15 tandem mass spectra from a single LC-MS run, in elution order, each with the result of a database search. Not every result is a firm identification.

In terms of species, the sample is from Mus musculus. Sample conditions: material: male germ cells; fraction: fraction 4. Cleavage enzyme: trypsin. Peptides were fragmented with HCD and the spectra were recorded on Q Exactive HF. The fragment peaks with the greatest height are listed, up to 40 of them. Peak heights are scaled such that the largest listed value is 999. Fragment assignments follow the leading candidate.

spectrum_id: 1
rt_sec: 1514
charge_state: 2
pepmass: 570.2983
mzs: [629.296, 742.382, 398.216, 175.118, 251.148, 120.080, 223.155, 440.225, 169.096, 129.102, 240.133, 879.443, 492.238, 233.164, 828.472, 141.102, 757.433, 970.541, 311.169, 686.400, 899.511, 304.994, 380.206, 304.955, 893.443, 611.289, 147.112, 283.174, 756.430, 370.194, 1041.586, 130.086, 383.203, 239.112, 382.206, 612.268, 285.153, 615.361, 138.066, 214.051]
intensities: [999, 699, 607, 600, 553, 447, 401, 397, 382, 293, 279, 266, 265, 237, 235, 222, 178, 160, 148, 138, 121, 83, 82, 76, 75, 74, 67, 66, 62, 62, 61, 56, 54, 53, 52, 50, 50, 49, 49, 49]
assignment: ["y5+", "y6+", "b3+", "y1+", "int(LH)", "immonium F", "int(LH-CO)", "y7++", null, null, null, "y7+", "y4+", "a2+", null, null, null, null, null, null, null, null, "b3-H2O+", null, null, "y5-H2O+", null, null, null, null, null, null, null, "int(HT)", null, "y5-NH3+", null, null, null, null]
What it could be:
- FLHLHTSER (very strong, 99%)
Theoretical neutral mass: 1138.5883 Da
Error: -5.5 ppm
Matched intensity: 65%
Cleavages seen: 5 of 8
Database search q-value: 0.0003

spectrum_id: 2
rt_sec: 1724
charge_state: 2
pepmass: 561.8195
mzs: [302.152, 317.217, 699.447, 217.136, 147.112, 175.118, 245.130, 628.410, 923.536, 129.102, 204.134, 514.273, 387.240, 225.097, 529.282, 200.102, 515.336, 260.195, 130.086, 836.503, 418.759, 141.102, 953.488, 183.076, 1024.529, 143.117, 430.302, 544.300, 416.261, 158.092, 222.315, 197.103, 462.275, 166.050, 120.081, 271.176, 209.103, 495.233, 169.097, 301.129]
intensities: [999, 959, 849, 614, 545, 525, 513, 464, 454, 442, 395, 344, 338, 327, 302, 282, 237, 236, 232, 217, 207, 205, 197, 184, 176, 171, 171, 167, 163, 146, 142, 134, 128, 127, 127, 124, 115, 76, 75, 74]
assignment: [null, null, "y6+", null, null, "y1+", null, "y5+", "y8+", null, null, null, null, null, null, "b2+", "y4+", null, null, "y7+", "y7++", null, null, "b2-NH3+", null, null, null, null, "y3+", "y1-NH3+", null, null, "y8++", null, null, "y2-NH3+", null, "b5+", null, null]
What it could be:
- AQSHALVQLR (very strong, 99%)
Theoretical neutral mass: 1121.6305 Da
Error: -5.4 ppm
Matched intensity: 33%
Cleavages seen: 7 of 9
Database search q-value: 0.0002

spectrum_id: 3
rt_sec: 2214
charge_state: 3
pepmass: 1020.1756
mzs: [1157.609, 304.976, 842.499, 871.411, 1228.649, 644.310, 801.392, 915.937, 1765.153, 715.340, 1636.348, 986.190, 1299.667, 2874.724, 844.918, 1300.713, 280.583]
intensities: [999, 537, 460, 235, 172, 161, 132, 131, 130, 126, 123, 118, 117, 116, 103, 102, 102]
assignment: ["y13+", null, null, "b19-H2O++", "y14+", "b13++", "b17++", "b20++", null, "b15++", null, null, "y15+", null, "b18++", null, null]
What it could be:
- EGSRPSHHGVTAAAATASAAAPASASTASGALPK (weak, 60%)

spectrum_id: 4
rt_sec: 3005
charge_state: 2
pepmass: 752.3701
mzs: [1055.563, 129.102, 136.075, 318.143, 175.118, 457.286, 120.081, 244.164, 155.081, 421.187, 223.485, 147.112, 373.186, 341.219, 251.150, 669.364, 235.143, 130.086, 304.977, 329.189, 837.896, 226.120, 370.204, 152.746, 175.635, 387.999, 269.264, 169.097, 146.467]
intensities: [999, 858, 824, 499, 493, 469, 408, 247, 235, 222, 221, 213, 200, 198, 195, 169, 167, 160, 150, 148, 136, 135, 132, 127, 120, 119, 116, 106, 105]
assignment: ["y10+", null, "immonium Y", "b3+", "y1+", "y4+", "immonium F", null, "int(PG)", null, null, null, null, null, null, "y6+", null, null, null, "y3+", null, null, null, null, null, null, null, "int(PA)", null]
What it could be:
- YPGMPAFAPDKPGR (strong, 90%)
Theoretical neutral mass: 1502.7340 Da
Error: -5.6 ppm
Matched intensity: 53%
Cleavages seen: 6 of 13
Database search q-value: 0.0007

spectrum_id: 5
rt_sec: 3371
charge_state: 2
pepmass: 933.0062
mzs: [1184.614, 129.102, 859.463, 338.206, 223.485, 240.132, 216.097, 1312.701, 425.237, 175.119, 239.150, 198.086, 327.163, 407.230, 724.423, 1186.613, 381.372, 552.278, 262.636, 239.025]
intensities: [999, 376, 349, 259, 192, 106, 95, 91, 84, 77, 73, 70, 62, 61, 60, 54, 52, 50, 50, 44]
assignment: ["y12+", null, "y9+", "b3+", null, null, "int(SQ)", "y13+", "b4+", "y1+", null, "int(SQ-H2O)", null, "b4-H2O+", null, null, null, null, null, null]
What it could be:
- (pyro)-QLLSQKPVEPSASAIASR (strong, 90%)
Theoretical neutral mass: 1864.0054 Da
Error: -4.1 ppm
Matched intensity: 65%
Cleavages seen: 6 of 17
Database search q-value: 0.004

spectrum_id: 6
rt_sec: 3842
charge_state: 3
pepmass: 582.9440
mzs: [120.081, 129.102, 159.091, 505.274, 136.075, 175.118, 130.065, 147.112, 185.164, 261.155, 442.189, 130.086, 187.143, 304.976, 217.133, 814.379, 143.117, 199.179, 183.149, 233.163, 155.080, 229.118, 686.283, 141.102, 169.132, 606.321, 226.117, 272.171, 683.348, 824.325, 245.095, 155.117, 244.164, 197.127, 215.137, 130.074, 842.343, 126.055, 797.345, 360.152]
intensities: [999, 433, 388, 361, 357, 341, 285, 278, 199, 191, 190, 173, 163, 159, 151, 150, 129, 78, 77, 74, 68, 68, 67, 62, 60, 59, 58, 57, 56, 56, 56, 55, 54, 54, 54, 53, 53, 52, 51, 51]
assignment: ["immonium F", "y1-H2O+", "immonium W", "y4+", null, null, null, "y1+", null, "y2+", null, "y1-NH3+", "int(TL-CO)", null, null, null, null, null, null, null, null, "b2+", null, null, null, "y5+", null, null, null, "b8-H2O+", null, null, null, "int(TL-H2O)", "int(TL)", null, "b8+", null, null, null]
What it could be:
- LDGHTGC(cam)TLWTPFNK (strong, 90%)
Theoretical neutral mass: 1745.8195 Da
Error: -5.4 ppm
Matched intensity: 53%
Cleavages seen: 6 of 14
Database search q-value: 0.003

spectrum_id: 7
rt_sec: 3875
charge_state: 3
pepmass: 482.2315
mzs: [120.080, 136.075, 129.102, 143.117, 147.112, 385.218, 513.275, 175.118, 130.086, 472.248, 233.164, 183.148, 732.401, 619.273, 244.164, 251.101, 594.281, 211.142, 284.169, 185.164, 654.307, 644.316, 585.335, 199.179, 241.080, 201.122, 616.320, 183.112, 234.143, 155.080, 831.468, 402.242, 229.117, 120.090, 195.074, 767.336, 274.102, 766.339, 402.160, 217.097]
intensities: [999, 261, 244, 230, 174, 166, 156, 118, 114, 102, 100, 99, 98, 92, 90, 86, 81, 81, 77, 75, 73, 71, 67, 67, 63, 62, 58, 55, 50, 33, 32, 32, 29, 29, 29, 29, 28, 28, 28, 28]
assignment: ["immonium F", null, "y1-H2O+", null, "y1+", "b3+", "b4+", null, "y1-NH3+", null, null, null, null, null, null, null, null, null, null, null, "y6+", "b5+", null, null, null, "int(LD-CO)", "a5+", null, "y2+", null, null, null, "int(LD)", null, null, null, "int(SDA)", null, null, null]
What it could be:
- RLDQMFSDAFSK (very strong, 99%)
Theoretical neutral mass: 1443.6816 Da
Error: -6.2 ppm
Matched intensity: 51%
Cleavages seen: 6 of 11
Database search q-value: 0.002

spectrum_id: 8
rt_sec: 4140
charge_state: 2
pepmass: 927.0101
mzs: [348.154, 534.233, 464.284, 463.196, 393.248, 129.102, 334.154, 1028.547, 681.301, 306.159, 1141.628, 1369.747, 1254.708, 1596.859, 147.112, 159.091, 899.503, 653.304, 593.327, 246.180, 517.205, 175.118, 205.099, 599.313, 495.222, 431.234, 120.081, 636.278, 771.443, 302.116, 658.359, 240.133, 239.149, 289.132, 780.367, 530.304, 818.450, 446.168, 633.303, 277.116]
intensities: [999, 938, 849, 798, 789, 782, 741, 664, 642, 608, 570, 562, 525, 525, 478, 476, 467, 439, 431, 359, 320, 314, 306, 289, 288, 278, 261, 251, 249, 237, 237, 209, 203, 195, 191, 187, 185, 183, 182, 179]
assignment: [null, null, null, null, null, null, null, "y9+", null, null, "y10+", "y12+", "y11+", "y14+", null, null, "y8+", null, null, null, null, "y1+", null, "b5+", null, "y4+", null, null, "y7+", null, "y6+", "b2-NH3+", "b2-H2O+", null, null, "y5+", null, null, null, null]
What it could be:
- KQNLDLLEQLQVANAR (very strong, 99%)
Theoretical neutral mass: 1852.0167 Da
Error: -5.9 ppm
Matched intensity: 30%
Cleavages seen: 11 of 15
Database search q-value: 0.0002

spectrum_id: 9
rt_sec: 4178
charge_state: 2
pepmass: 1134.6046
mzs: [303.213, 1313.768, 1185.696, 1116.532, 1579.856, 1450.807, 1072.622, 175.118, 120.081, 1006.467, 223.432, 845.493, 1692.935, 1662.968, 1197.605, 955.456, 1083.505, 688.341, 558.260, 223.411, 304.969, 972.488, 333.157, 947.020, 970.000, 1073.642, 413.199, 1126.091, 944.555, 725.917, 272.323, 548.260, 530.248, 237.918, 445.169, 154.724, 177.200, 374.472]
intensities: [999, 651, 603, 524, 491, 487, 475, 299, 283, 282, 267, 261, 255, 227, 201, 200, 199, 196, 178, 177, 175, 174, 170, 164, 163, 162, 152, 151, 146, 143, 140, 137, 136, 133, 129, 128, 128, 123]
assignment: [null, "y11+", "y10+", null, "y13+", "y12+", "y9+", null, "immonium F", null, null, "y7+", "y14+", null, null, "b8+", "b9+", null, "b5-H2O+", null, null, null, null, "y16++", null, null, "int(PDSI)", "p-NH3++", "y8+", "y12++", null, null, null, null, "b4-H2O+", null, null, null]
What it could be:
- YPDSILEHQIQVRPFNALK (very strong, 99%)
Theoretical neutral mass: 2267.2063 Da
Error: -5.1 ppm
Matched intensity: 50%
Cleavages seen: 9 of 18
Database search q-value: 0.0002

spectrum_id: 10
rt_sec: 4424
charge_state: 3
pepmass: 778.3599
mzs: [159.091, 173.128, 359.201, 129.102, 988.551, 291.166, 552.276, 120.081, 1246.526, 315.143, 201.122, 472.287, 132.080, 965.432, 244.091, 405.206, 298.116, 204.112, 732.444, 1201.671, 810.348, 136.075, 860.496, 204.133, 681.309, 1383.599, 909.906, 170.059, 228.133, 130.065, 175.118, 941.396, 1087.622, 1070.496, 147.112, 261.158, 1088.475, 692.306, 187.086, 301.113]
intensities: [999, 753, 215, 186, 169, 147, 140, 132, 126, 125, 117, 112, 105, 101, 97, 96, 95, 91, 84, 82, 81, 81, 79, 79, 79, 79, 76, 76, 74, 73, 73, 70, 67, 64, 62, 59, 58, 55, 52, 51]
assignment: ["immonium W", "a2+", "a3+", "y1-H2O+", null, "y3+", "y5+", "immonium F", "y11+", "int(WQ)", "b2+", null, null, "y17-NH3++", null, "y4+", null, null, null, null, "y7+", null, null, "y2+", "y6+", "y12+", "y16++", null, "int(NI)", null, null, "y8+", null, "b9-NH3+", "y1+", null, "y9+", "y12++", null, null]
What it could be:
- SLWQNIAHHGTFMEEFNSGK (very strong, 99%)
Theoretical neutral mass: 2332.0695 Da
Error: -5.0 ppm
Matched intensity: 73%
Cleavages seen: 13 of 19
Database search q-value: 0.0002

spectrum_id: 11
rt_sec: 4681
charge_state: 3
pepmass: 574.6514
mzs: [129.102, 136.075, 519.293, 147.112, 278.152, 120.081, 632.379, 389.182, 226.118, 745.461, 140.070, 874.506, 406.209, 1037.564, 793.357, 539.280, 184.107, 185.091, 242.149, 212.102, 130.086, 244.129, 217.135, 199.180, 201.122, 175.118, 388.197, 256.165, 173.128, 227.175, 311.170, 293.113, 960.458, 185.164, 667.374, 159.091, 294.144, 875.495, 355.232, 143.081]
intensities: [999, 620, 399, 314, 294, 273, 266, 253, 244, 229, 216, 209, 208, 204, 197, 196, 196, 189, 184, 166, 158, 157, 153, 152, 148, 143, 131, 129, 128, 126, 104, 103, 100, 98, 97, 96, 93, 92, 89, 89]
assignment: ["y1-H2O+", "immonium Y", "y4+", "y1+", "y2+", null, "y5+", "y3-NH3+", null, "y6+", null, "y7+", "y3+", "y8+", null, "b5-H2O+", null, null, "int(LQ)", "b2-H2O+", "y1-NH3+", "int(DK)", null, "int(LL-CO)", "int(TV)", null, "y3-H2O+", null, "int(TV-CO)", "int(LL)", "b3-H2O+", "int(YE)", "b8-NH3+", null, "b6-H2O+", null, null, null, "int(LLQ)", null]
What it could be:
- QTVLDKYELLLQMK (very strong, 99%)
Theoretical neutral mass: 1720.9433 Da
Error: -6.4 ppm
Matched intensity: 73%
Cleavages seen: 8 of 13
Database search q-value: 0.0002

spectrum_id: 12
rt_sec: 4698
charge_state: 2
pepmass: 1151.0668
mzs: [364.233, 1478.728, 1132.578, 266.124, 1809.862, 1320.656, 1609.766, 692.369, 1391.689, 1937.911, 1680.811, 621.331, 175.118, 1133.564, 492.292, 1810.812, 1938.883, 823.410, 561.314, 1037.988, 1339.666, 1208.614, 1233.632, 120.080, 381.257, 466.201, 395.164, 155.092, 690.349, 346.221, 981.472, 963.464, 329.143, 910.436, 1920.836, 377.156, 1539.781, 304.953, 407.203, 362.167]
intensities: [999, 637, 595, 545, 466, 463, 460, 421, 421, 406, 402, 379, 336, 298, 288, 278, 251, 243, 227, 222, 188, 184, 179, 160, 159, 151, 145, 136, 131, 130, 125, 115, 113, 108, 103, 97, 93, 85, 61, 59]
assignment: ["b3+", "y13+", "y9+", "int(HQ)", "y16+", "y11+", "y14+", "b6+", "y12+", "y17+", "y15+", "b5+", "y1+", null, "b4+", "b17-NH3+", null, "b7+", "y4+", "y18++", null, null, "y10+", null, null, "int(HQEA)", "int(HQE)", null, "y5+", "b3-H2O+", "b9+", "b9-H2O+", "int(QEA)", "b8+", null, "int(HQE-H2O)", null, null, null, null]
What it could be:
- ILHQEAMSASTPTMIESWLR (very strong, 99%)
Theoretical neutral mass: 2300.1293 Da
Error: -4.5 ppm
Matched intensity: 84%
Cleavages seen: 13 of 19
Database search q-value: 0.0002

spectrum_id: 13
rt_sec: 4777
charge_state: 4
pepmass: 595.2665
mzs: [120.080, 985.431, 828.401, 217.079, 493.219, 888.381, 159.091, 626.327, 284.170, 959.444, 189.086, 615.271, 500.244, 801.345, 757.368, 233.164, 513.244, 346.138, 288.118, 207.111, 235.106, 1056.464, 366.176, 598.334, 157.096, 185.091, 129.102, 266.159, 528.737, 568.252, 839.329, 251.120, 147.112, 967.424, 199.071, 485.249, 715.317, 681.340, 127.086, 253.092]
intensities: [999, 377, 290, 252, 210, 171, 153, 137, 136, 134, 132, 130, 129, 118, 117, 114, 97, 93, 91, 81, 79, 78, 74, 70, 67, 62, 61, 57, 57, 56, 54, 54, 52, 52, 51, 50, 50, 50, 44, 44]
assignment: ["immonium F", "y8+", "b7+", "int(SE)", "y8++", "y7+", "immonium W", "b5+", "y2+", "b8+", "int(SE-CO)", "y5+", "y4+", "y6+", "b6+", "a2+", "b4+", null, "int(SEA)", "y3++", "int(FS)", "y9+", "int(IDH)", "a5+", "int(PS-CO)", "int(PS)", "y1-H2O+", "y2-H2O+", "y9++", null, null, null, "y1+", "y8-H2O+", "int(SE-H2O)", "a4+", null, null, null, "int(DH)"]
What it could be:
- FIDHLMAMFSEAPSWDSEHK (very strong, 99%)
Theoretical neutral mass: 2377.0507 Da
Error: -5.8 ppm
Matched intensity: 92%
Cleavages seen: 14 of 19
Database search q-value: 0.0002

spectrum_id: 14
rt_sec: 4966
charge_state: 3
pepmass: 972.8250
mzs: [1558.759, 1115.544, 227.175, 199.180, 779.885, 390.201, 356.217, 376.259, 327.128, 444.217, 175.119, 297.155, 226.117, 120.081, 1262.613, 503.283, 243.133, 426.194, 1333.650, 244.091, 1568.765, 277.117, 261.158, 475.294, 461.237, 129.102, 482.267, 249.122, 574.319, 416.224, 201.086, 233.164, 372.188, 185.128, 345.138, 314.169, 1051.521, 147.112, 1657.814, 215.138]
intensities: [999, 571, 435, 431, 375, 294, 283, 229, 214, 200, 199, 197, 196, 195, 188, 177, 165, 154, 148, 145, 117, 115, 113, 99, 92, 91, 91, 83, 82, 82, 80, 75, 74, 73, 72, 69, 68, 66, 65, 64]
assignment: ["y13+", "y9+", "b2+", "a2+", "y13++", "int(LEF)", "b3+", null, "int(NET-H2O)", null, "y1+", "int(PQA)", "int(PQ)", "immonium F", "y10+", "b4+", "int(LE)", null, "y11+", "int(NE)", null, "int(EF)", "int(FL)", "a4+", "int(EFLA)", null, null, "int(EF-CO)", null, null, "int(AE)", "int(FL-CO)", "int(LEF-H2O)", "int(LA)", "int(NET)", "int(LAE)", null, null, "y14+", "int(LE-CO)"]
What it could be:
- ILEFLAEVNETVPQAFPTHYEEALR (strong, 90%)
Theoretical neutral mass: 2915.4705 Da
Error: -5.9 ppm
Matched intensity: 84%
Cleavages seen: 9 of 24
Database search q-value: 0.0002

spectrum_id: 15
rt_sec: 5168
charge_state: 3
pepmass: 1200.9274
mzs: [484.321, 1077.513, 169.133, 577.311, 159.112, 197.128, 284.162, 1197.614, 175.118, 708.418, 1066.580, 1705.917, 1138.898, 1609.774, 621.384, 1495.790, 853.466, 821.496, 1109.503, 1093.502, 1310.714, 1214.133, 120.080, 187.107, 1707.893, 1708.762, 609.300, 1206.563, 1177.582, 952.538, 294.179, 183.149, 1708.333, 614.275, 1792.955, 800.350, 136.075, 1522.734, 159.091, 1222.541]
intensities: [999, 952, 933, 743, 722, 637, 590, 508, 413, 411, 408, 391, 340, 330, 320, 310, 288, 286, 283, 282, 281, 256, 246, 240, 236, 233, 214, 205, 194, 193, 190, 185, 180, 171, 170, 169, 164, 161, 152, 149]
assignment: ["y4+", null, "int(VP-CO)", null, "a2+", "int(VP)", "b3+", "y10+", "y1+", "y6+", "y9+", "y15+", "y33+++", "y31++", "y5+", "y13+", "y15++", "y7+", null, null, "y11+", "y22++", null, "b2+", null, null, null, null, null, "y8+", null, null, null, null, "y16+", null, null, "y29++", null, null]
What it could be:
- SVPVSSGGEGETSPHSLEASPLGQLMNMLSHPVIR (very strong, 99%)
Theoretical neutral mass: 3599.7712 Da
Error: -3.0 ppm
Matched intensity: 65%
Cleavages seen: 17 of 34
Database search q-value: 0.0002